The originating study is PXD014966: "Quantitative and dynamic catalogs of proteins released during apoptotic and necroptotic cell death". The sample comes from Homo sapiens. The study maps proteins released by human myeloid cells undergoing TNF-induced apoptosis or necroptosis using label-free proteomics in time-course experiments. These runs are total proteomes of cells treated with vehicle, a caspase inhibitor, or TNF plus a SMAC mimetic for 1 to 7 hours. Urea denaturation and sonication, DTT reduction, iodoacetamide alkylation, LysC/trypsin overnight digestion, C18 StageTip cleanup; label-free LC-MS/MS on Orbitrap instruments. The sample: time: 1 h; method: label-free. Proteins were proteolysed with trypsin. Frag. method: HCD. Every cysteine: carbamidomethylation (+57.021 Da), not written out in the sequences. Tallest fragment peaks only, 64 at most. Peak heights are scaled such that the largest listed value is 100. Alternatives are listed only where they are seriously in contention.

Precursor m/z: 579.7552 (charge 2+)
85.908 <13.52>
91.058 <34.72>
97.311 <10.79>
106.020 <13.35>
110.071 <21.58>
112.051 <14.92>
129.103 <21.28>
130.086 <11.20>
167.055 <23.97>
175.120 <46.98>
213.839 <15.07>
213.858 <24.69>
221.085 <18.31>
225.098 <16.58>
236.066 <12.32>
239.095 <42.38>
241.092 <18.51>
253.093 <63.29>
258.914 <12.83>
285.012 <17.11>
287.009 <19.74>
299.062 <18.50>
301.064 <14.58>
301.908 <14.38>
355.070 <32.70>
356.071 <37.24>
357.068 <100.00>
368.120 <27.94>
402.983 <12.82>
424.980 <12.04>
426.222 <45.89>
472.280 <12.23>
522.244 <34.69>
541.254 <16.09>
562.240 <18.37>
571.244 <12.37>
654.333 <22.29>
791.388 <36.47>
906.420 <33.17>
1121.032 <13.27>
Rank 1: DHDHLDNHR
Probability: 99%
PTMs: none
Chemical formula: C46H67N19O17
Precursor error: -0.3 ppm
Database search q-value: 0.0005
Measured neutral mass: 1157.496 Da
Stretches of unproven order: N7-H8
Explained peaks: 175.120 is y(1)+ +R | 426.222 is y(3)+ +NH | 541.254 is y(4)+ +D | 654.333 is y(5)+ +L | 791.388 is y(6)+ +H | 906.420 is y(7)+ +D | 522.244 is y(8)++ +H | 253.093 is b(2)+ +DH | 368.120 is b(3)+ +D | 225.098 is a(2)+ | 571.244 is prec-NH3++ | 110.071 is imm H